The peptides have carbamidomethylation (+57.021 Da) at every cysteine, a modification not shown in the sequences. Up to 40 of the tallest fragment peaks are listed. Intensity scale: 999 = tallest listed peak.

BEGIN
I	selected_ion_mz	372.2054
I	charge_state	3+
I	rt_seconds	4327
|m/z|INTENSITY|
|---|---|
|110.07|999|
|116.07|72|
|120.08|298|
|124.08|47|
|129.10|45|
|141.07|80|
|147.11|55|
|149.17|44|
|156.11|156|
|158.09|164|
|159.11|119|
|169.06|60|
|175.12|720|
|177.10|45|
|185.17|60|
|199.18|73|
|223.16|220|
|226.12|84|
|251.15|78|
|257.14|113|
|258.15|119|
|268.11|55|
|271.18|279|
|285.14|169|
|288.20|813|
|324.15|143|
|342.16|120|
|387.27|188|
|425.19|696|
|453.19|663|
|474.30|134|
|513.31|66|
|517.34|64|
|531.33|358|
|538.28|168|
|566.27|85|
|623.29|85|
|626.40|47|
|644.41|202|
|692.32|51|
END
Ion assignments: Imm-H 110.07 | y2 288.20 | y1 175.12 | b4-H2O 453.19 | y5 531.33 | Imm-F 120.08 | y2-NH3 271.18 | internal-HI-CO 223.16 | y6 644.41 | y3 387.27 | internal-FH 285.14 | y1-NH3 158.09 | y4 474.30 | internal-GFH 342.16 | internal-IGS 258.15 | internal-FH-CO 257.14 | b6-H2O 623.29 | b5-H2O 566.27 | internal-HI 251.15 | y5-H2O 513.31 | b2-H2O 169.06 | y6-H2O 626.40
Rank 1: EGFHIGSVLR (99%)
PTMs: none | Theoretical neutral mass: 1113.5931 Da | Precursor error: +1.1 ppm | Explained intensity: 74% | Bonds covered: 6 of 9 | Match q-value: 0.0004 | Taxon: Fusobacterium nucleatum | Observed mass: 1113.594 Da

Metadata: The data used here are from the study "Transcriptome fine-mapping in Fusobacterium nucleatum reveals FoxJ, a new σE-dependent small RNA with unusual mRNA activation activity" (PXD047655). This sample is of Fusobacterium nucleatum subsp. nucleatum ATCC 23726 origin. The sample: strain: ATCC 23726; material: cells; genome: NZ_CP028109.1. Protein digestion was performed with trypsin. The instrument was Orbitrap Fusion, and the fragmentation method was HCD.